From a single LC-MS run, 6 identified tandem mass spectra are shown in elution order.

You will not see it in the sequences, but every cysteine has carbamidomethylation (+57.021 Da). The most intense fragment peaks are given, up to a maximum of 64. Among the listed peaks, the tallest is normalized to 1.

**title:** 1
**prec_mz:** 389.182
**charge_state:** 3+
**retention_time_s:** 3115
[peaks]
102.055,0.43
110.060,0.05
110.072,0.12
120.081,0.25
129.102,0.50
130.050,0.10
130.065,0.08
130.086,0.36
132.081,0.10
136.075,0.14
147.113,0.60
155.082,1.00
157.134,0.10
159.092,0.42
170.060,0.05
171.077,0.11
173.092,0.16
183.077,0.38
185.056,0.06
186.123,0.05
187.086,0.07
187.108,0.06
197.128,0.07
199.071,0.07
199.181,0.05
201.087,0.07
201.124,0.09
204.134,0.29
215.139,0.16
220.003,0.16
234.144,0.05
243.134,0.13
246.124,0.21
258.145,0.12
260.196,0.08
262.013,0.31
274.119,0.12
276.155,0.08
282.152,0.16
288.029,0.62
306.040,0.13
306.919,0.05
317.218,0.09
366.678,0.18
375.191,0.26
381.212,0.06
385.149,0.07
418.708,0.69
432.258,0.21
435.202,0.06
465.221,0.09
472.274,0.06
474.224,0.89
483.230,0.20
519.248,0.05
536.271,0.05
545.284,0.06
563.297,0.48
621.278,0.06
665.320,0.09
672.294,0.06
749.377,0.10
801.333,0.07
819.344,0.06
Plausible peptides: {"EAESWMREK": "99%"}
Species: Homo sapiens
Annotation: [(102.06, "a_1"), (129.10, "y_1-H2O"), (130.09, "y_1-NH3"), (147.11, "y_1"), (159.09, "imm W"), (173.09, "a_2"), (183.08, "b_2-H2O"), (201.09, "b_2"), (246.12, "internal SW-CO"), (258.15, "y_2-H2O"), (274.12, "internal SW"), (276.16, "y_2"), (282.15, "y_4^2"), (366.68, "y_5-NH3^2"), (375.19, "y_5^2"), (418.71, "y_6^2"), (432.26, "y_3"), (474.22, "y_7-H2O^2"), (483.23, "y_7^2"), (545.28, "y_4-H2O"), (563.30, "y_4"), (749.38, "y_5")]

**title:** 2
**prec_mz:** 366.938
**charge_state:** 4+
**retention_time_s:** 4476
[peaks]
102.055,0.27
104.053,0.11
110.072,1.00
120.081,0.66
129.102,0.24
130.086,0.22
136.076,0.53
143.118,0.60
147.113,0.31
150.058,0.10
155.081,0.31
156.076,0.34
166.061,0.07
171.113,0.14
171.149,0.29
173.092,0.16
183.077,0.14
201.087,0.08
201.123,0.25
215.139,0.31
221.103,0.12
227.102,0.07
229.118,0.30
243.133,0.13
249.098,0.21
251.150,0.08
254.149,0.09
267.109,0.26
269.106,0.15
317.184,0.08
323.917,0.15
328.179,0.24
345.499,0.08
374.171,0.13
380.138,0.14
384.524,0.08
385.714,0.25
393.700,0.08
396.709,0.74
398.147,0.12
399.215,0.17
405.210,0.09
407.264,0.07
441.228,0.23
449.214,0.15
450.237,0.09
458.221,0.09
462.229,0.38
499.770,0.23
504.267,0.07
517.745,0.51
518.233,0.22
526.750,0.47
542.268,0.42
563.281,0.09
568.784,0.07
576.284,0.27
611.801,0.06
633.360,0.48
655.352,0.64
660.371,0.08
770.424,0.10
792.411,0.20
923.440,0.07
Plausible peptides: {"IEAVEMHLTREH": "99%"}
Species: Homo sapiens
Annotation: [(102.06, "imm E"), (104.05, "imm M"), (110.07, "imm H"), (143.12, "internal AV-CO"), (156.08, "y_1"), (171.11, "internal AV"), (173.09, "internal EA-CO"), (183.08, "internal EA-H2O"), (201.09, "internal EA"), (201.12, "internal VE-CO"), (215.14, "a_2"), (229.12, "internal VE"), (243.13, "b_2"), (251.15, "internal HL"), (267.11, "y_2-H2O"), (269.11, "internal MH"), (328.18, "y_5^2"), (380.14, "internal EMH-H2O"), (384.52, "y_9^3"), (396.71, "y_6^2"), (398.15, "internal EMH"), (517.75, "y_8-H2O^2"), (518.23, "y_8-NH3^2"), (526.75, "y_8^2"), (542.27, "y_4"), (576.28, "y_9^2"), (611.80, "y_10^2"), (655.35, "y_5"), (792.41, "y_6"), (923.44, "y_7")]

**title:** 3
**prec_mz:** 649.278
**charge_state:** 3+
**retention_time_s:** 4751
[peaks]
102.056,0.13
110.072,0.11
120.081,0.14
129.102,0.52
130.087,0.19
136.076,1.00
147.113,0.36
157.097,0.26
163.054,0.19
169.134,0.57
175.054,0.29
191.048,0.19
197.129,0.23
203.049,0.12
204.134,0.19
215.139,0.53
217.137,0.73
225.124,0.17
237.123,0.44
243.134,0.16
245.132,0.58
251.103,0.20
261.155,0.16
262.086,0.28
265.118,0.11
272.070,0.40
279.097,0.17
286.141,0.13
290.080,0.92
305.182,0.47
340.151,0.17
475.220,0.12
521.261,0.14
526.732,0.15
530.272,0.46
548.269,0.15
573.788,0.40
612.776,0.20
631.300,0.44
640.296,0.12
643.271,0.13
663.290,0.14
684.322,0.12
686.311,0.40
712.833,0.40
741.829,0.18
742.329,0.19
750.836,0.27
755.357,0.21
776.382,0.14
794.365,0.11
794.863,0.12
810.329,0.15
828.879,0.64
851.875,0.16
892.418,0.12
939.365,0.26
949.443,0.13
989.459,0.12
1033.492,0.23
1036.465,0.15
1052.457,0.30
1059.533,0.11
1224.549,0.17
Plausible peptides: {"[Acetyl]-CSGVEFSTSGHAYTDTGK": "99%"}
Species: Homo sapiens
Annotation: [(102.06, "imm E"), (110.07, "imm H"), (120.08, "imm F"), (129.10, "y_1-H2O"), (130.09, "y_1-NH3"), (136.08, "imm Y"), (147.11, "y_1"), (157.10, "internal GV"), (175.05, "a_1"), (203.05, "b_1"), (204.13, "y_2"), (237.12, "internal YT-CO"), (262.09, "a_2"), (265.12, "internal YT"), (272.07, "b_2-H2O"), (286.14, "internal GVE"), (290.08, "b_2"), (305.18, "y_3"), (475.22, "y_9^2"), (521.26, "y_5"), (612.78, "y_12^2"), (643.27, "precursor-H2O^3"), (684.32, "y_6"), (686.31, "y_13^2"), (741.83, "y_14-H2O^2"), (742.33, "y_14-NH3^2"), (750.84, "y_14^2"), (755.36, "y_7"), (828.88, "y_16^2"), (892.42, "y_8"), (949.44, "y_9"), (1036.47, "y_10"), (1224.55, "y_12")]

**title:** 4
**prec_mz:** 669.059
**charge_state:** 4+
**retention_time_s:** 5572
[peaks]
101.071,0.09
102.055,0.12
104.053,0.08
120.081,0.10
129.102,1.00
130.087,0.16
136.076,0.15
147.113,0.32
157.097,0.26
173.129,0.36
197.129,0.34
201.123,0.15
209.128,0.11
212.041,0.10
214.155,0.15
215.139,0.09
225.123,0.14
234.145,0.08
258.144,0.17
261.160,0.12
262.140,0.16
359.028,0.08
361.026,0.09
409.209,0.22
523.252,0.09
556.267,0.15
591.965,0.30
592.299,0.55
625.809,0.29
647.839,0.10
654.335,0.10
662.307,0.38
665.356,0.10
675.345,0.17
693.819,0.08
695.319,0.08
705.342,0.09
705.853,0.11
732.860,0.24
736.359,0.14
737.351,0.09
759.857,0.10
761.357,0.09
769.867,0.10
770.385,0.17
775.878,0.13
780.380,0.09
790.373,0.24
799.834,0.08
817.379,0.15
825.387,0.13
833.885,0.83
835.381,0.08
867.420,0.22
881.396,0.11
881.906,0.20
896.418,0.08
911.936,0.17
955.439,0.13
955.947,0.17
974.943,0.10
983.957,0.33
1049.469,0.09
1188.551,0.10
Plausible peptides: {"GVGTSSSMGSGVSDDVFSSSRHESVSK": "90%"}
Species: Homo sapiens
Annotation: [(102.06, "imm E"), (104.05, "imm M"), (120.08, "imm F"), (129.10, "a_2"), (130.09, "y_1-NH3"), (147.11, "y_1"), (157.10, "b_2"), (234.15, "y_2"), (258.14, "internal VGT"), (556.27, "y_15^3"), (625.81, "y_11^2"), (675.35, "y_12^2"), (732.86, "y_13^2"), (790.37, "y_14^2"), (833.89, "y_15^2"), (911.94, "y_17^2"), (955.44, "y_18^2"), (955.95, "y_18^2 13C"), (974.94, "y_19-H2O^2"), (983.96, "y_19^2"), (1049.47, "y_20^2")]

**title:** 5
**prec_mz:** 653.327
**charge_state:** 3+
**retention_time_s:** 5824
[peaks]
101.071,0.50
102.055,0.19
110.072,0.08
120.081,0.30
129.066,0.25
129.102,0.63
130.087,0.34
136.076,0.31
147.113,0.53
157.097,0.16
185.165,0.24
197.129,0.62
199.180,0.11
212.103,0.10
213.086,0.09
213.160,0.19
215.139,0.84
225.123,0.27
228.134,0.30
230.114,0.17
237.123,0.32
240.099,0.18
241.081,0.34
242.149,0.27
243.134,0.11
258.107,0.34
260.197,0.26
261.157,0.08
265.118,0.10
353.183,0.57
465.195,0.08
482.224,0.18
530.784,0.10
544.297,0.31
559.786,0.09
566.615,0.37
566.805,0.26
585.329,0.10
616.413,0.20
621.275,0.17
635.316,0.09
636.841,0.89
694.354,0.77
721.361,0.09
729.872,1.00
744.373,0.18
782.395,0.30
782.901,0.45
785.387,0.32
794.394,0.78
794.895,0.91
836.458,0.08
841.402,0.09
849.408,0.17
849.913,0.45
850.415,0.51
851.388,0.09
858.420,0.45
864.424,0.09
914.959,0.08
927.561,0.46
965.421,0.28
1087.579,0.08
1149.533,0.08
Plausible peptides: {"ELQEADGQCPVDRSLLK": "99%"}
Species: Homo sapiens
Annotation: [(101.07, "imm Q"), (102.06, "a_1"), (129.10, "y_1-H2O"), (130.09, "y_1-NH3"), (147.11, "y_1"), (197.13, "internal PV"), (215.14, "a_2"), (225.12, "b_2-H2O"), (230.11, "internal QE-CO"), (240.10, "internal QE-H2O"), (242.15, "internal LQ"), (243.13, "b_2"), (258.11, "internal QE"), (260.20, "y_2"), (353.18, "b_3-H2O"), (482.22, "b_4-H2O"), (544.30, "y_9^2"), (616.41, "y_5"), (636.84, "y_11^2"), (694.35, "y_12^2"), (721.36, "y_13-NH3^2"), (729.87, "y_13^2"), (785.39, "y_14-H2O^2"), (794.39, "y_14^2"), (794.90, "y_14^2 13C"), (849.41, "y_15-H2O^2"), (849.91, "y_15-NH3^2"), (850.42, "y_15-NH3^2 13C"), (858.42, "y_15^2"), (914.96, "y_16^2"), (927.56, "y_8"), (1087.58, "y_9")]

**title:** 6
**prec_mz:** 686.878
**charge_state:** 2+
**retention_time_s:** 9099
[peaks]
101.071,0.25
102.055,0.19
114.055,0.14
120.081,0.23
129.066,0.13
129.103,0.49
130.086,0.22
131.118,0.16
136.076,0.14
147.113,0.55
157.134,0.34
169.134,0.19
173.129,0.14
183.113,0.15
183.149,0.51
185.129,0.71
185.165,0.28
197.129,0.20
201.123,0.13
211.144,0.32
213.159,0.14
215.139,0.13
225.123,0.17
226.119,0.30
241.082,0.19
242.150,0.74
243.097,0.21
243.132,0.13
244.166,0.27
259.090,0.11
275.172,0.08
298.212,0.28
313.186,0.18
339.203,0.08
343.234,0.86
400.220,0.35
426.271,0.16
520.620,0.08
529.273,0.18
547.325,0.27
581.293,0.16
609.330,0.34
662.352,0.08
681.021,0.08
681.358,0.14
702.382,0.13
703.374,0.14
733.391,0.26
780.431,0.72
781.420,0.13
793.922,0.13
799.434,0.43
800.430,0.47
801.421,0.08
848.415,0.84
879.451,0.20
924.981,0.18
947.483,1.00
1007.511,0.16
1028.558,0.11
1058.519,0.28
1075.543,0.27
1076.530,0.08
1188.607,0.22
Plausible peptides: {"LALQVDADGFPVK": "99%"}
Annotation: [(101.07, "imm Q"), (120.08, "imm F"), (129.10, "y_1-H2O"), (130.09, "y_1-NH3"), (147.11, "y_1"), (157.13, "a_2"), (185.13, "b_2"), (298.21, "b_3"), (313.19, "internal ALQ"), (343.23, "y_3"), (426.27, "b_4"), (529.27, "y_10-H2O^2"), (547.33, "y_5"), (662.35, "y_6"), (733.39, "y_7"), (848.42, "y_8"), (947.48, "y_9"), (1058.52, "y_10-NH3"), (1075.54, "y_10")]

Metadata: Source species: Homo sapiens. The sample: material: colorectal tissue, microdissected cells (FFPE); clinical group: adenoma. The fragments were produced by HCD.